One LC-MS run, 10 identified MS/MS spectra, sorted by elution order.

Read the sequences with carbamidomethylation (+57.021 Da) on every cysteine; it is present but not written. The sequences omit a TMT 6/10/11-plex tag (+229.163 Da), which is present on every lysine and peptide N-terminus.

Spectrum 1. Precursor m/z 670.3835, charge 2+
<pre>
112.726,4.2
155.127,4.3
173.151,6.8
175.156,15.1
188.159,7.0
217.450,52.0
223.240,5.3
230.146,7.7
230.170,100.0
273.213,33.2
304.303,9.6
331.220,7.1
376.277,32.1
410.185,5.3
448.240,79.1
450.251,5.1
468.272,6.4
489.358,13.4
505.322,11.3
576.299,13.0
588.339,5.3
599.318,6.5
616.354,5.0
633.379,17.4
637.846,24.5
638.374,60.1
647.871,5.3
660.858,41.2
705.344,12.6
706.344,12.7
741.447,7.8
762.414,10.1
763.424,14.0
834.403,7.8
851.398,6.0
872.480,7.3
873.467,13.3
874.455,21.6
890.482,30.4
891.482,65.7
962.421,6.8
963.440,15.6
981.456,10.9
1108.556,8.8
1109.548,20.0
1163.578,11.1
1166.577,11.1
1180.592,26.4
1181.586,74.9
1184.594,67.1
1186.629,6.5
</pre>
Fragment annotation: y1 376.277, y2 489.358, y4 741.447, y5 872.480, b1 331.220, b2 468.272, b3 599.318, b5 851.398, cleaved tag 230.170
Best hit: THMHDLK [0.90]
PTMs: only the fixed ones | Molecular formula: C53[13C]8H100N14[15N]2O15S | Theoretical neutral mass: 1338.7484 Da | Bond coverage: 5 of 6

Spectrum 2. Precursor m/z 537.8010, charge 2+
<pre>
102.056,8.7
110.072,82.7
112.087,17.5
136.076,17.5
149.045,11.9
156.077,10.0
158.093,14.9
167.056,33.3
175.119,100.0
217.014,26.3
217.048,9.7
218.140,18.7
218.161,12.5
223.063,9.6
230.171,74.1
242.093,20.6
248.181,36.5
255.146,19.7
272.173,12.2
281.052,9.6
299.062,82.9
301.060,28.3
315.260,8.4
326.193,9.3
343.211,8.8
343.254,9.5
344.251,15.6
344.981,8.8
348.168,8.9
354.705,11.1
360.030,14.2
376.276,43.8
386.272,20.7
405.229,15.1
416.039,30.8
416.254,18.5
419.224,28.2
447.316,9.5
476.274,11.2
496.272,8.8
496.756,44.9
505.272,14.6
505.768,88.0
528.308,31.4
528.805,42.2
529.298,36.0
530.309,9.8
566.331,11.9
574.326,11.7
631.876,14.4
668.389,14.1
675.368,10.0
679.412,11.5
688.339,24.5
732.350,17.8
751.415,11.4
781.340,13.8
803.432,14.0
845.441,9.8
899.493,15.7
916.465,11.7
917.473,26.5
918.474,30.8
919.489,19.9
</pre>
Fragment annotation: y1 175.119, y2 272.173, y6 732.350, b1 343.254, b3 574.326, b4 675.368, b5 803.432, y1-17 158.093, y2-17 255.146, a1 315.260, R-17 immonium 112.087, cleaved tag 230.171
Best hit: IACTQPR [0.90]
PTMs: only the fixed ones | Molecular formula: C42[13C]4H80N13[15N]O13S | Theoretical neutral mass: 1073.5855 Da | Bond coverage: 5 of 6

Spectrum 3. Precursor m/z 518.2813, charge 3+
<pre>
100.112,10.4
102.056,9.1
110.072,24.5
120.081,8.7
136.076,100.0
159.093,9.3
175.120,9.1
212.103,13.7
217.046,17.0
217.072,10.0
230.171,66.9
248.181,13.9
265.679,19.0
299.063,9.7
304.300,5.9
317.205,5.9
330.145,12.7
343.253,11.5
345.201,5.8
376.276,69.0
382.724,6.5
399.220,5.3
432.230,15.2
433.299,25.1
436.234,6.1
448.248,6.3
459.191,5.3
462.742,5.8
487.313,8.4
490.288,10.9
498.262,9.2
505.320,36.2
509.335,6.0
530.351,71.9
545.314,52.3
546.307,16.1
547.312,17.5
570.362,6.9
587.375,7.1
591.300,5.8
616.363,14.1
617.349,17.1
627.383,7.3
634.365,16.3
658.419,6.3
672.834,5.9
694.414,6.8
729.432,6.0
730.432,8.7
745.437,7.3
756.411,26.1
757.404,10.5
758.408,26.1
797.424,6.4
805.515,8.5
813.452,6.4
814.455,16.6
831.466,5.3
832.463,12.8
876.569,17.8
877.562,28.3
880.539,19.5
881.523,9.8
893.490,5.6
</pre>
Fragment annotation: y1 376.276, y2 505.320, y3 634.365, y4 797.424, y4^2 399.220, b1 345.201, b2 432.230, b3 545.314, b5 756.411, y2-18 487.313, a1 317.205, E immonium 102.056, Y immonium 136.076, cleaved tag 230.171
Best hit: DSLPNYEEK [0.99]
PTMs: only the fixed ones | Molecular formula: C63[13C]8H111N13[15N]2O23 | Theoretical neutral mass: 1551.8186 Da | Bond coverage: 7 of 8

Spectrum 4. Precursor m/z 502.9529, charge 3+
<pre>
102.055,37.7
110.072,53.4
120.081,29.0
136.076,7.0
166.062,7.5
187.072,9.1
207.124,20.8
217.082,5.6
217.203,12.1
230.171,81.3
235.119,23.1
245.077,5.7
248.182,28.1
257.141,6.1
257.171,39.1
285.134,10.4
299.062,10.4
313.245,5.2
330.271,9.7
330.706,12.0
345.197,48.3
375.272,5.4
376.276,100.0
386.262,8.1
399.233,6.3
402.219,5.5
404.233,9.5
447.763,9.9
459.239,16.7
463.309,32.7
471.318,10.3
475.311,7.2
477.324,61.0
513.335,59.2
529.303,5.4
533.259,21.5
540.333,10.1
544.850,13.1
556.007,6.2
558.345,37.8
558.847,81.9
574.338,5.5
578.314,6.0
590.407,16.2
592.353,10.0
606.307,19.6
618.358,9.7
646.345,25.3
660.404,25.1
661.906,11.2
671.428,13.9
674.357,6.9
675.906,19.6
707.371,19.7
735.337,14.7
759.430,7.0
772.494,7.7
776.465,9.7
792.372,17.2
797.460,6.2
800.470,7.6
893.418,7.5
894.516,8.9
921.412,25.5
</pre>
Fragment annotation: y1 376.276, y2 463.309, y3 592.353, y4 707.371, b2 471.318, b3 558.345, b4 671.428, b5 800.470, y3-18 574.338, b3-18 540.333, E immonium 102.055, cleaved tag 230.171
Best hit: IQSLEDESK [0.99]
PTMs: only the fixed ones | Molecular formula: C59[13C]8H113N13[15N]2O23 | Theoretical neutral mass: 1505.8343 Da | Bond coverage: 7 of 8

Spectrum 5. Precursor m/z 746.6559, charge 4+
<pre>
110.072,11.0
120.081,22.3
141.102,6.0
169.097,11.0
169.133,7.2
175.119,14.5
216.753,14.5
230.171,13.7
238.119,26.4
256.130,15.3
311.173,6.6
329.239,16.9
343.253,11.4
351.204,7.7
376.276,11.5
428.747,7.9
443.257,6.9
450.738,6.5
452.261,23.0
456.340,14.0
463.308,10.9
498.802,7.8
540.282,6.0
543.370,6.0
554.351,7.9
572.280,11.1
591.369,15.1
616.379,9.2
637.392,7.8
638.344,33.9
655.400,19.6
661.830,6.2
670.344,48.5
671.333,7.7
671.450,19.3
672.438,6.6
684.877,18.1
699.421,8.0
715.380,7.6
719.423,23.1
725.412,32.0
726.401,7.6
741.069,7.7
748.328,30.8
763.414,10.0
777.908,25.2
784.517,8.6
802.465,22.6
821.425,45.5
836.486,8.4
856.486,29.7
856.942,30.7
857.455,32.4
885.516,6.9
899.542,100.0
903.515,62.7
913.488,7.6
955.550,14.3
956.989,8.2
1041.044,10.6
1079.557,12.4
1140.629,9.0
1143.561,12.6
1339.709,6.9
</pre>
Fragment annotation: y1 376.276, y2 463.308, y3 591.369, y4 719.423, y5 856.486, y5^2 428.747, y6 955.550, y10^2 684.877, y12^2 777.908, y13^2 821.425, y14^2 856.942, y15^2 913.488, y16^3 638.344, y18^2 1041.044, b1 329.239, b3 554.351, b4 655.400, b5 802.465, b6 903.515, b4-18 637.392, b9-18 1140.629, int. PA-28 141.102, int. PA 169.097, int. PAS-18 238.119, int. PAS 256.130, H immonium 110.072, F immonium 120.081, cleaved tag 230.171
Best hit: VPQTFTPASLASGEGNEIVHQQSK [0.99]
PTMs: only the fixed ones | Molecular formula: C125[13C]8H213N33[15N]2O42 | Theoretical neutral mass: 2982.5816 Da | Bond coverage: 17 of 23

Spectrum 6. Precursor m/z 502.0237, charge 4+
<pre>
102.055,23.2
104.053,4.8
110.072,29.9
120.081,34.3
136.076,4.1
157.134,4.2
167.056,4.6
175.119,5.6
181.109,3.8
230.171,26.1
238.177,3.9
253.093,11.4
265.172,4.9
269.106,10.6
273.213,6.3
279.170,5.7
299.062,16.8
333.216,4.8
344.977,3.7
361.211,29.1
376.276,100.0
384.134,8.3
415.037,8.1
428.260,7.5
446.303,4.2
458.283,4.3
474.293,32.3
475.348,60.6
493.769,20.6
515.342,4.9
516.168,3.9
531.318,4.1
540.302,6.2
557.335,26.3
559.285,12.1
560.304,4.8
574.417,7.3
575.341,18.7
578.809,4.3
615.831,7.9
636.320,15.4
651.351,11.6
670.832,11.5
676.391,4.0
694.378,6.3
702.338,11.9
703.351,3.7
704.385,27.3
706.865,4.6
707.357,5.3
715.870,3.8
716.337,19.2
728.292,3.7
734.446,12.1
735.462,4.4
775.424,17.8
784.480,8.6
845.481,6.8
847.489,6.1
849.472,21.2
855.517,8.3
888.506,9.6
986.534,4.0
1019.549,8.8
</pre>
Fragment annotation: y1 376.276, y2 475.348, y2^2 238.177, y3 574.417, y4 734.446, y5 849.472, y6 986.534, y6^2 493.769, y7^2 559.285, y8^2 615.831, y9^2 651.351, y10^2 715.870, b1 361.211, b2 474.293, b3 575.341, b4 704.385, b5 775.424, b6 888.506, b7 1019.549, b8^2 578.809, b9^2 636.320, b10^2 716.337, y10-18^2 706.865, y10-17^2 707.357, b3-18 557.335, a1 333.216, a2 446.303, a4 676.391, int. HD 253.093, int. MH 269.106, int. MHD 384.134, E immonium 102.055, M immonium 104.053, H immonium 110.072, cleaved tag 230.171
Best hit: MLTEAIMHDCVVK [0.99]
PTMs: only the fixed ones | Molecular formula: C81[13C]8H151N19[15N]2O24S3 | Theoretical neutral mass: 2004.0612 Da | Bond coverage: 12 of 12

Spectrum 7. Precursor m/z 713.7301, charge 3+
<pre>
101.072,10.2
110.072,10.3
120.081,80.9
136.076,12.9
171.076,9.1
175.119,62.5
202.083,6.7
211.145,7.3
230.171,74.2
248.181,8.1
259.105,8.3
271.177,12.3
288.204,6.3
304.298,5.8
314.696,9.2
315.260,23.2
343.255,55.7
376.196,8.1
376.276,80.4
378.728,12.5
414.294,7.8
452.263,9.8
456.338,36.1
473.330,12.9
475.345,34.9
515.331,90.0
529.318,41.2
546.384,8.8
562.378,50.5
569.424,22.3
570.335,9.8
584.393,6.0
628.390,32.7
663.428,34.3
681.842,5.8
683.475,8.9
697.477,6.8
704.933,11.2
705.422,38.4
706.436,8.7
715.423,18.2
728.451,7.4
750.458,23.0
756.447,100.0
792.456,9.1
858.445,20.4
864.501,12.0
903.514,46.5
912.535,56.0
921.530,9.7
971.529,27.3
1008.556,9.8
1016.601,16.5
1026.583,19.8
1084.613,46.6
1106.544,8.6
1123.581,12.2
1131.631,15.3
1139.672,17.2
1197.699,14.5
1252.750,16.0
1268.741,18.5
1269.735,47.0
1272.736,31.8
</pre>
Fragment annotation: y1 376.276, y2 475.345, y3 562.378, y4 663.428, y5 750.458, y6 864.501, y7 921.530, y8 1008.556, y9 1123.581, b2 414.294, b3 529.318, b4 628.390, b5 756.447, b6 903.514, b7 1016.601, b8 1131.631, y7-18^2 452.263, y9-17 1106.544, a5 728.451, int. SGN 259.105, Q immonium 101.072, F immonium 120.081, cleaved tag 230.171
Best hit: ALDVQFLDSGNSTSVK [0.98]
PTMs: only the fixed ones | Molecular formula: C88[13C]8H157N21[15N]2O31 | Theoretical neutral mass: 2138.1625 Da | Bond coverage: 14 of 15

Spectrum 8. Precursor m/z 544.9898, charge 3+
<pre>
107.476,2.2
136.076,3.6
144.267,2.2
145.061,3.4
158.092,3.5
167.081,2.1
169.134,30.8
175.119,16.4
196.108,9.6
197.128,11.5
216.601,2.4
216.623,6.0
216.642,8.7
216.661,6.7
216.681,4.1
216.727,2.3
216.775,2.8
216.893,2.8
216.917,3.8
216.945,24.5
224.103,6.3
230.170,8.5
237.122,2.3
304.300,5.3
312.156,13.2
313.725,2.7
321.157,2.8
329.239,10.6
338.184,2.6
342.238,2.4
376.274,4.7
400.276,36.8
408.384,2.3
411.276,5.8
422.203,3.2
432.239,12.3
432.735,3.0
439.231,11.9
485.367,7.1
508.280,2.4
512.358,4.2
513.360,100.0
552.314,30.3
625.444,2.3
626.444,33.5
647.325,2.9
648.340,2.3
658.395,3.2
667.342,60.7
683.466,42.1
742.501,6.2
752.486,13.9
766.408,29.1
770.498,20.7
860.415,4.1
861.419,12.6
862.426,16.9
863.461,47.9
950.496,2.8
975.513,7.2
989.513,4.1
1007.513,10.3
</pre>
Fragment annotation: y1 175.119, y2 338.184, y3 439.231, y4 552.314, y5 667.342, y6 766.408, y7 863.461, y7^2 432.239, y8 950.496, y9 1007.513, b1 329.239, b2 400.276, b3 513.360, b4 626.444, b5 683.466, b6 770.498, y1-17 158.092, y2-17 321.157, y3-17 422.203, y9-18 989.513, b6-18 752.486, a3 485.367, a6 742.501, int. GS 145.061, int. PV-28 169.134, int. PV 197.128, int. PVD 312.156, Y immonium 136.076, cleaved tag 230.170
Best hit: VALIGSPVDLTYR [0.99]
PTMs: only the fixed ones | Molecular formula: C72[13C]4H126N17[15N]O21 | Theoretical neutral mass: 1631.9449 Da | Bond coverage: 12 of 12

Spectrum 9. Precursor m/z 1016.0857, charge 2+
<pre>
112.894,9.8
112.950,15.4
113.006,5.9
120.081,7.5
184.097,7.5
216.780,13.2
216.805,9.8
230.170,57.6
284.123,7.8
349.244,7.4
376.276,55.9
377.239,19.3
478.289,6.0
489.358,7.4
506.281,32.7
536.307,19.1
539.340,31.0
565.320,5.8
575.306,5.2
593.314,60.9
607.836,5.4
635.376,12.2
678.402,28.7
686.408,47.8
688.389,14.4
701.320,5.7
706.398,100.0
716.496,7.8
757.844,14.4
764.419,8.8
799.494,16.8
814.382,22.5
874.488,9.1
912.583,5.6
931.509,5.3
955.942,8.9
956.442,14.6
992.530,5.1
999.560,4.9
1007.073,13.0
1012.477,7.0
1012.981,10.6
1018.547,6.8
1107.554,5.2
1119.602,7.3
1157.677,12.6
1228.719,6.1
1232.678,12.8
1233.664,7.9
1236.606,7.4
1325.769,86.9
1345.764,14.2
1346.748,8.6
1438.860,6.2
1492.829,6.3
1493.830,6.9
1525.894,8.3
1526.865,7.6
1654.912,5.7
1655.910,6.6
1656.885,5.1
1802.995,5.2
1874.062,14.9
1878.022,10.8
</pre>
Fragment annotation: y1 376.276, y2 539.340, y3 686.408, y4 799.494, y5 912.583, y8 1157.677, y9 1228.719, y10 1325.769, y11 1438.860, y12 1525.894, y13 1654.912, b1 377.239, b2 506.281, b3 593.314, b4 706.398, b6 874.488, b7 931.509, b8 1018.547, b9 1119.602, b10 1232.678, b11 1345.764, b12 1492.829, b13 1655.910, b3-18 575.306, b4-18 688.389, a1 349.244, a2 478.289, a3 565.320, a4 678.402, precursor-18^2 1007.073, F immonium 120.081, cleaved tag 230.170, b12 13C 1493.830
Best hit: FESLPAGSTLIFYK [0.99]
PTMs: only the fixed ones | Molecular formula: C92[13C]8H153N17[15N]2O25 | Theoretical neutral mass: 2030.1494 Da | Bond coverage: 13 of 13

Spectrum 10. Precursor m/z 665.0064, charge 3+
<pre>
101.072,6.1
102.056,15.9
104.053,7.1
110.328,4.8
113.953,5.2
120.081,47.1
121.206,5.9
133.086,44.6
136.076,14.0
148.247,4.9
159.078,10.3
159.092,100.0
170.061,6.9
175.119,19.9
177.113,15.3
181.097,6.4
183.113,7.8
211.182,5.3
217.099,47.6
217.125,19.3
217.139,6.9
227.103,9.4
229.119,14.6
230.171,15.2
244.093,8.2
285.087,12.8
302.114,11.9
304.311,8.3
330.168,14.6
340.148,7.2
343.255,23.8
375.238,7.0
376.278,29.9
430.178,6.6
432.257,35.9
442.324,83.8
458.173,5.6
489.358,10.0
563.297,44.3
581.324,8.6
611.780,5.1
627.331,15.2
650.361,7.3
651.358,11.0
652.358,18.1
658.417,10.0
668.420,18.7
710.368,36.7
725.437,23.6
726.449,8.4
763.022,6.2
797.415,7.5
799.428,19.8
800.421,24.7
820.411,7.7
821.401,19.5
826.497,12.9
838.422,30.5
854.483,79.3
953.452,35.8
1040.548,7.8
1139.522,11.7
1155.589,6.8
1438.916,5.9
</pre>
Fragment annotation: y1 175.119, y3 375.238, y4 432.257, y5 563.297, y6 710.368, y7 838.422, y8 953.452, y9 1139.522, b1 343.255, b2 442.324, b4 668.420, b5 725.437, b6 854.483, b7 1040.548, b8 1155.589, y7-18 820.411, y7-17 821.401, int. PE 227.103, int. DQ 244.093, int. WD 302.114, Q immonium 101.072, E immonium 102.056, M immonium 104.053, F immonium 120.081, W immonium 159.092, cleaved tag 230.171
Best hit: IVPEGEWDQFMGSLR [0.99]
PTMs: only the fixed ones | Molecular formula: C87[13C]4H138N21[15N]O26S | Theoretical neutral mass: 1991.9978 Da | Bond coverage: 12 of 14

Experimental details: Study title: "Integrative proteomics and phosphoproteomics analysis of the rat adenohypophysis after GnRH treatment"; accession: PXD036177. Species of origin: Rattus norvegicus. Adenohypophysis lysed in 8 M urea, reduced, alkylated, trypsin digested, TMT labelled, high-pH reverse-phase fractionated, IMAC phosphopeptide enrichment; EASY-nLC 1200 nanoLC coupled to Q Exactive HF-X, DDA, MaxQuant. Conditions of this sample: material: adenohypophysis; multiplexed conditions: negative control and GnRH (gonadorelin) treated. Enzyme used for proteolysis: trypsin. The peptide ions were fragmented by HCD.